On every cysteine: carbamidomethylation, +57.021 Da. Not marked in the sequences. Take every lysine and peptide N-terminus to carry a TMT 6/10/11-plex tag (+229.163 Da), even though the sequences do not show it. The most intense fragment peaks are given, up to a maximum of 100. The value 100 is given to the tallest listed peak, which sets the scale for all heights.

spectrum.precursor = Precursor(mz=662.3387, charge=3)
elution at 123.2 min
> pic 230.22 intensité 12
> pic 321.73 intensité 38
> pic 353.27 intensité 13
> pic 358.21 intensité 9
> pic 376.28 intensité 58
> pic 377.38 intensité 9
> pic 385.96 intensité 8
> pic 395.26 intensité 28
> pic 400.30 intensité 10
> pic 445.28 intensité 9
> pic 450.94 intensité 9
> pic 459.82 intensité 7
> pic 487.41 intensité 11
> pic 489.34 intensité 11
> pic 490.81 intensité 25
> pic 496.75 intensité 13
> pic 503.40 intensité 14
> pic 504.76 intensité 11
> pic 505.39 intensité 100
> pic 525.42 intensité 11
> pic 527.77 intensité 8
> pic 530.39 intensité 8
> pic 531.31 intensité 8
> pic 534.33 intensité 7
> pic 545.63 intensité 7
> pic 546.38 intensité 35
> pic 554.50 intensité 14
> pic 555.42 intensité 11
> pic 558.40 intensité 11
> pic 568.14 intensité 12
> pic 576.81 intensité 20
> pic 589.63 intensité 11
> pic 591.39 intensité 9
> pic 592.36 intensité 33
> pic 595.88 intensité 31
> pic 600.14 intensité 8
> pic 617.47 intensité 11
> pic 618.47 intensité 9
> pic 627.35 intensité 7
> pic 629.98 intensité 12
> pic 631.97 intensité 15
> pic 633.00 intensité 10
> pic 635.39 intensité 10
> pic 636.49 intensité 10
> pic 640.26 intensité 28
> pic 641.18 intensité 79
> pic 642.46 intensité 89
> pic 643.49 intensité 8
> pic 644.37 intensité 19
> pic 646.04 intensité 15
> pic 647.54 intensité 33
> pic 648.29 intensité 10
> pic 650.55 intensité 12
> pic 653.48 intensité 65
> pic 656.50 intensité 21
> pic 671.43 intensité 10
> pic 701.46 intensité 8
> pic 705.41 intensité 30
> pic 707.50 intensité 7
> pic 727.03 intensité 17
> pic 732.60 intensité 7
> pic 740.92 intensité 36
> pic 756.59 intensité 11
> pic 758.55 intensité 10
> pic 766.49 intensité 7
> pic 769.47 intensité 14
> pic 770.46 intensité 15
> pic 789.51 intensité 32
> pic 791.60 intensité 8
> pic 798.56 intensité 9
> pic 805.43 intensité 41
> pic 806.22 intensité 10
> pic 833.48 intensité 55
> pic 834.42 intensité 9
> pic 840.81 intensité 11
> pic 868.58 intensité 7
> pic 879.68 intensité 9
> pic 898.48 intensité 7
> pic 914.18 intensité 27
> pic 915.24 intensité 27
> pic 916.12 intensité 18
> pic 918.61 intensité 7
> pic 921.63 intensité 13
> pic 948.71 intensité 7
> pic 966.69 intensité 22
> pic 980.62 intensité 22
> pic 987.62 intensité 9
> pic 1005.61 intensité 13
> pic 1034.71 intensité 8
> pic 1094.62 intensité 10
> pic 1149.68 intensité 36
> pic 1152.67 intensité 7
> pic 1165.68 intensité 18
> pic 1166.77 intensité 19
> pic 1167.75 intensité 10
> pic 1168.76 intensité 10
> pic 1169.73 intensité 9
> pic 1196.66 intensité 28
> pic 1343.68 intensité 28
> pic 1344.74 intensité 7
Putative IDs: {"CAMLQFSEFHEK": "very strong, 99%"}
Mods: only the fixed ones
Calculated monoisotopic mass: 1983.9952 Da
Share of listed intensity explained: 48%
Bond coverage: 10 of 11
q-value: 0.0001
Protein match: Dual E2 ubiquitin-conjugating enzyme/E3 ubiquitin-protein ligase BIRC6 (BIRC6, Q9NR09)
Species: Homo sapiens
Measured neutral mass: 1983.994 Da
Marked peaks: 505.39 y2 | 642.46 y3 | 641.18 y8++ | 376.28 y1 | 833.48 b5 | 805.43 b11++ | 321.73 y3++ | 740.92 b10++ | 592.36 b3 | 789.51 y4 | 705.41 b4 | 1196.66 b8 | 1343.68 b9 | 395.26 y4++ | 490.81 b6++ | 980.62 b6 | 656.50 precursor-H2O+++ | 576.81 y7++ | 503.40 y6++ | 1005.61 y6 | 525.42 b7-H2O++ | 487.41 y2-H2O | 377.38 y1 iso1 | 834.42 b5 iso1 | 798.56 y11++ | 643.49 y3 iso1 | 1152.67 y7 | 918.61 y5 | 459.82 y5++ | 1344.74 b9 iso1 | 534.33 b7++

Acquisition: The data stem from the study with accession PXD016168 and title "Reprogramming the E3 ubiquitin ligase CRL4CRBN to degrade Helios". Sample origin: Homo sapiens. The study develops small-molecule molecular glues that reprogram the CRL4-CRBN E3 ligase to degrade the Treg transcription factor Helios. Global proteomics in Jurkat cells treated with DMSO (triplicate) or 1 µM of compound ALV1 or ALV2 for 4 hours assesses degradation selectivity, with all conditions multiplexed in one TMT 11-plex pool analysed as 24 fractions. The sample: run type: fraction series; strain: Jurkat; material: cells; health: T-cell acute lymphoblastic leukemia cell line; time: 4 hours; tmt channels: vehicle (DMSO) x3, ALV1 1 µM, ALV2 1 µM; fraction: 19. Digestion of the proteins employed trypsin. Mass spectrometer: Orbitrap Fusion Lumos. Fragmentation method: CID. Fragment masses are of low resolution, good to about 0.5 m/z.